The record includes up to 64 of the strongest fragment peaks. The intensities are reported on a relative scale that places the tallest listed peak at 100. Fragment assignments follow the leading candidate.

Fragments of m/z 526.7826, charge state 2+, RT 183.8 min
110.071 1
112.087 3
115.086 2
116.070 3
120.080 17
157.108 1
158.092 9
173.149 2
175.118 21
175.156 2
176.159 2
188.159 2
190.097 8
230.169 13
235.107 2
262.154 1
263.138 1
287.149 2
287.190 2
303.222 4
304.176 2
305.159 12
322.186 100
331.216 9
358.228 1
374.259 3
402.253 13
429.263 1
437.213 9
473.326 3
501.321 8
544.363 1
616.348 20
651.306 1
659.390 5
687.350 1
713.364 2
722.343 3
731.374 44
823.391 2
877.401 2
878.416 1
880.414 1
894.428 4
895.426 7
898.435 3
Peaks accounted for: 175.118 [y1 +R]; 322.186 [y2 +F]; 437.213 [y3 +D]; 651.306 [y5 +VD]; 722.343 [y6 +A]; 331.216 [b1 +(tmt)-T]; 402.253 [b2 +A]; 501.321 [b3 +V]; 616.348 [b4 +D]; 731.374 [b5 +D]; 157.108 [y1-H2O]; 158.092 [y1-NH3]; 304.176 [y2-H2O]; 305.159 [y2-NH3]; 713.364 [b5-H2O]; 303.222 [a1]; 374.259 [a2]; 473.326 [a3]; 112.087 [immonium R-NH3]; 120.080 [immonium F]; 230.169 [tag ion]
Candidate peptides:
- (tmt)-TAVDDFR 0.99
Modifications: a TMT 6/10/11-plex tag on the N-terminus
Molecular formula: C43[13C]4H74N11[15N]O15
Theoretical neutral mass: 1051.5501 Da
Matched intensity: 83%
From protein: AAA+ ATPase domain-containing protein (CHLRE_14g627576v5, A0A2K3CYE9)
Residues: 1011-1017
Taxon: Chlamydomonas reinhardtii
Observed mass: 1051.551 Da

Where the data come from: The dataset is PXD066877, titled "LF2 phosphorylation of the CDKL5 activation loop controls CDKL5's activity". Derived from Chlamydomonas reinhardtii. Conditions of this sample: method: TMT 6-plex, Q Exactive Plus. Protease: trypsin. Fragmentation was carried out by HCD.